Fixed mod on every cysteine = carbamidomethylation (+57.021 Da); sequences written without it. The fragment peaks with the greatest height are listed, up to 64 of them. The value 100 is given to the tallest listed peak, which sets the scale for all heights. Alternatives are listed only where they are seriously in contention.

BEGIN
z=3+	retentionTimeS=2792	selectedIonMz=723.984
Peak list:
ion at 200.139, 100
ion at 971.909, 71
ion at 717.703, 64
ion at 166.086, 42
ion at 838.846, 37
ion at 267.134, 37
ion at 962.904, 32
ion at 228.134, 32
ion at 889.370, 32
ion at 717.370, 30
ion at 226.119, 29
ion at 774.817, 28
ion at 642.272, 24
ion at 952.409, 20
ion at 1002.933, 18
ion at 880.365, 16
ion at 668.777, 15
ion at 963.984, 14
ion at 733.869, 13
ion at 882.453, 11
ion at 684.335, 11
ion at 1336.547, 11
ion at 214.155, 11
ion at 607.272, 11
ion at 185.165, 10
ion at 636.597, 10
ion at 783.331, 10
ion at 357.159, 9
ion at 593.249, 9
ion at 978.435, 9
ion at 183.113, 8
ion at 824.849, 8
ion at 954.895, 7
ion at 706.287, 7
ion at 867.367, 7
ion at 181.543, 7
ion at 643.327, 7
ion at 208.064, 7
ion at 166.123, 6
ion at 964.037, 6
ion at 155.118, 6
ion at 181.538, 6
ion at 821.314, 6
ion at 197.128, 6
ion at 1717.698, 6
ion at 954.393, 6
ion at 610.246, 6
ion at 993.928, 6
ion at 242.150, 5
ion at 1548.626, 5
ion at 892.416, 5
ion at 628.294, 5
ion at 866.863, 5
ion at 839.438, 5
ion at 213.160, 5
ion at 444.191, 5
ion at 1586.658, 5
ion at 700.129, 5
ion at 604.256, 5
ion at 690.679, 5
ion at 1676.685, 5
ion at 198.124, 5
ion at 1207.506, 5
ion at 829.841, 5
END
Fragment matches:
ion	m/z
y1	166.086
y2	267.134
y5	607.272
y7	892.416
y13	1586.658
y14	1717.698
y16^2	971.909
b2	228.134
b16^2	952.409
b17^2	1002.933
y16-18^2	962.904
b17-18^2	993.928
a2	200.139
internal PQ-28	198.124
internal PQ	226.119
internal PQM	357.159
internal PQMS	444.191
internal PQMSFD	706.287
Putative peptide: NIPQMSFDDTEREPDQTF - fairly high, 90%
Mods: none | Molecular formula: C92H136N24O35S | Calculated monoisotopic mass: 2168.9321 Da | Matched intensity: 46% | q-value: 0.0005 | Protein match: PITH domain-containing protein 1 (PITHD1, Q9GZP4) | Protein positions: 110-127 | Neutral mass: 2168.930 Da | Specificity: one end was not made by the enzyme | Stretches of unproven order: N1-I2, P3-Q4, S6-E11, R12-E13, P14-Q16

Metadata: Sample origin: Homo sapiens. Experimental condition: treatment: in situ SDA crosslinking with UV; fraction: SEC fraction 7. The proteins had been digested by trypsin. Source instrument: Orbitrap Eclipse.